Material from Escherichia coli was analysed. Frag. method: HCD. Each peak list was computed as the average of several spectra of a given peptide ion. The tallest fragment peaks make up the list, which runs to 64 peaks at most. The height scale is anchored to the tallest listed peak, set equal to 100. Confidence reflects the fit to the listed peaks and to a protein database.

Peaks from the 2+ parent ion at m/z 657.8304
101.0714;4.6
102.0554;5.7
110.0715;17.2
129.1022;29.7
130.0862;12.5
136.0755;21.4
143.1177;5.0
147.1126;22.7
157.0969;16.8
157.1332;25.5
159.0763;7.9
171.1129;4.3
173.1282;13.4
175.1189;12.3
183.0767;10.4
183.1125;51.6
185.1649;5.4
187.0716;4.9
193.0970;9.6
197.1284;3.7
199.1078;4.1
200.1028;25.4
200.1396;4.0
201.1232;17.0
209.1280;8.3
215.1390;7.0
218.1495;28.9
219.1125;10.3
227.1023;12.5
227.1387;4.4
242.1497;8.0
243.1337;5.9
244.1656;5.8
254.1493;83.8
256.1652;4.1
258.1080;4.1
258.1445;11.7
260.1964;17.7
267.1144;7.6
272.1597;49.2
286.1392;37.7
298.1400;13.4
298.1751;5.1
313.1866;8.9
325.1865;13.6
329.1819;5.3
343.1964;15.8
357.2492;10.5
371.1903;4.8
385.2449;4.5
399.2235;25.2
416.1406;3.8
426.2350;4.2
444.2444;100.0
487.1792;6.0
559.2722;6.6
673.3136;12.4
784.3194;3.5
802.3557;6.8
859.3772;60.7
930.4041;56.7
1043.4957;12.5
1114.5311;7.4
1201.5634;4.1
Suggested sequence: LSALAGENDPEAK
Match confidence: 0.99
PTMs: none | Elemental formula: C55H91N15O22 | Calculated mass: 1313.6463 Da | Matched intensity: 63% | Bonds covered: 11 of 12 | Organism: Escherichia coli | Residues whose order the peaks leave open: P10-E11
Peak labels:
147.1126: y1
218.1495: y2
444.2444: y4
559.2722: y5
673.3136: y6
802.3557: y7
859.3772: y8
1043.4957: y10
1114.5311: y11
1201.5634: y12
201.1232: b2
272.1597: b3
385.2449: b4
129.1022: y1-H2O
130.0862: y1-NH3
200.1396: y2-H2O
329.1819: y3-H2O
426.2350: y4-H2O
183.1125: b2-H2O
254.1493: b3-H2O
173.1282: a2
244.1656: a3
357.2492: a4
159.0763: int SA
187.0716: int GE
199.1078: int PE-CO
227.1023: int PE
242.1497: int LAG
256.1652: int ALA
258.1080: int AGE
298.1400: int PEA
313.1866: int ALAG
343.1964: int SALA
371.1903: int LAGE
416.1406: int GEND
102.0554: imm E